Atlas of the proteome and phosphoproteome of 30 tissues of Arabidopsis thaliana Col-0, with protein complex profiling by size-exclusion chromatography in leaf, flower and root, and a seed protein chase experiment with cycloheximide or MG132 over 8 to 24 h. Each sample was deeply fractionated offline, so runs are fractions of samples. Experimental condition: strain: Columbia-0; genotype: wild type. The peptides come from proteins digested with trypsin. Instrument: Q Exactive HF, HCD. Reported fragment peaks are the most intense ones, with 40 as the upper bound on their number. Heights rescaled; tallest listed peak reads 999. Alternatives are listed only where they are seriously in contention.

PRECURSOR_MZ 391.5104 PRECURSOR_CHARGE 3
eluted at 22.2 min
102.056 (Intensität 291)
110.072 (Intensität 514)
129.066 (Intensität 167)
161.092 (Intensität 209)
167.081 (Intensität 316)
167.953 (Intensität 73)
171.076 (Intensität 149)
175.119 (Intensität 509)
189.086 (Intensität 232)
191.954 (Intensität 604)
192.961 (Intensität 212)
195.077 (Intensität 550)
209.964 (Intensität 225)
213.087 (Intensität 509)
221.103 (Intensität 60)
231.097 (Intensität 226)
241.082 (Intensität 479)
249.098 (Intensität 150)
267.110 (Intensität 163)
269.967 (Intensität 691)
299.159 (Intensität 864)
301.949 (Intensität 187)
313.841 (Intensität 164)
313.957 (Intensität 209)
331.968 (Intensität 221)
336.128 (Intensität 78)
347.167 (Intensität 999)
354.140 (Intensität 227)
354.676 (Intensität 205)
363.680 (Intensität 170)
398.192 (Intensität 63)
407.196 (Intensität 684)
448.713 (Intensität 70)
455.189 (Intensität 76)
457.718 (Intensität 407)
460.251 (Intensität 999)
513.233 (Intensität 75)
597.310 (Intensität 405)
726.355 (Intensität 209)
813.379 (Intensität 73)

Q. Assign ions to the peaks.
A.
- a1, 102.06
- imm(H), 110.07
- internal TS-CO, 161.09
- internal TS-H2O, 171.08
- y1, 175.12
- internal TS, 189.09
- a2, 231.10
- b2-H2O, 241.08
- internal EH-H2O, 249.10
- internal EH, 267.11
- y5(2+), 299.16
- internal SEH-H2O, 336.13
- y3, 347.17
- internal SEH, 354.14
- y6-H2O(2+), 354.68
- y6(2+), 363.68
- y7-H2O(2+), 398.19
- y7(2+), 407.20
- y8-H2O(2+), 448.71
- internal TSEH, 455.19
- y8(2+), 457.72
- y4, 460.25
- y9-H2O(2+), 513.23
- y5, 597.31
- y6, 726.36
- y7, 813.38

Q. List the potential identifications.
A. EETSEHLGDR
Confidence: almost certain, 99%

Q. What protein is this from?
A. GDSL esterase/lipase At2g19010 (At2g19010, O65921), residues 112 to 121 (other genes whose proteins hold it: 1).

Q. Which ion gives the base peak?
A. m/z 347.167 is identified as y3, representing the last 3 residues (GDR), charge 1+.

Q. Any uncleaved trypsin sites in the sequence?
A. Zero missed sites.

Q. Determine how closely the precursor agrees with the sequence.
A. Since the calculated m/z is 391.5108, the error works out to -1.0 ppm.